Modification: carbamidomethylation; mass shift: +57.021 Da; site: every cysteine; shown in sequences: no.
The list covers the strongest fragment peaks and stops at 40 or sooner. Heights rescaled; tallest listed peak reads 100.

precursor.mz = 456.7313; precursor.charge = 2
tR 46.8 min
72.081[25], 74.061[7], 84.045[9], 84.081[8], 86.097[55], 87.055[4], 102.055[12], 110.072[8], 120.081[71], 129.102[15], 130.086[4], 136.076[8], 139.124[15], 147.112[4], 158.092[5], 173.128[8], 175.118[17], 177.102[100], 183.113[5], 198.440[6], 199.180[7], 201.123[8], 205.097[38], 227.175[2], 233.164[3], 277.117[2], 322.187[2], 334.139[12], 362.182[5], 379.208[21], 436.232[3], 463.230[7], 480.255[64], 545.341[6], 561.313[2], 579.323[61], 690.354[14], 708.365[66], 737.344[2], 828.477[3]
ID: GFEVTGFR
Confidence in the match: 0.99
Modifications: none
Chemical formula: C42H61N11O12
Bond coverage: 6 of 7
Precursor neutral mass: 911.448 Da
Residues the ladder does not order: G1-F2
Labelled peaks: y1 = 175.118, y2 = 322.187, y3 = 379.208, y4 = 480.255, y5 = 579.323, y6 = 708.365, b2 = 205.097, b3 = 334.139, y1-NH3 = 158.092, y3-NH3 = 362.182, y4-NH3 = 463.230, y5-H2O = 561.313, y6-H2O = 690.354, a2 = 177.102, int(VT-CO) = 173.128, int(VT-H2O) = 183.113, int(VT) = 201.123, int(FE) = 277.117, imm V = 72.081, imm T = 74.061, imm E-H2O = 84.045, imm E = 102.055, imm F = 120.081

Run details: Source species: Schistosoma mansoni. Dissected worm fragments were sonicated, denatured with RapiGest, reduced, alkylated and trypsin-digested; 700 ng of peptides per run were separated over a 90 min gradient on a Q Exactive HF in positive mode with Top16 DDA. Sample details: material: esophageal fragment of adult worm; time: adult, 45 days after mouse infection. The peptides result from digestion with trypsin. MS/MS acquired on Q Exactive HF.